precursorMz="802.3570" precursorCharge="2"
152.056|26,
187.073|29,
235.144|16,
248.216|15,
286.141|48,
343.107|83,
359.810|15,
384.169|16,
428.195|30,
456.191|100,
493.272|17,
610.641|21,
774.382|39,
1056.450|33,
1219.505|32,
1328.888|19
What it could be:
1. EGVVYSGGSC(+57.02)DAFQK, probability 90%
Mods: carbamidomethylation on C10
Formula: C68H102N18O25S
Monoisotopic mass: 1602.6984 Da
Mass error: +0.6 ppm
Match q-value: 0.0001
Source protein: Cytosolic purine 5'-nucleotidase (ntfc-1, Q95X21)
Residues: 295-309
Species: Caenorhabditis elegans
Observed mass: 1602.699 Da
Order not shown by the fragments: E1-G2, S6-G8, S9-D11, A12-K15
Labelled peaks: y4 493.27, y7 2+ 428.20, y10 1056.45, y11 1219.51, b2 187.07, b3 286.14

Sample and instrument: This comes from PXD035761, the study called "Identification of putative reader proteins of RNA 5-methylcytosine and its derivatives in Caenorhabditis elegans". organism=Caenorhabditis elegans. Recorded for this sample: material: whole worm lysate, RNA bait pulldown; time: gravid adult; medium: NGM plates with E. coli HB101. Protease: trypsin. Spectrometer: Q Exactive. The peak lists were processed by MaxQuant, which moves fragments of known charge to their 1+ m/z.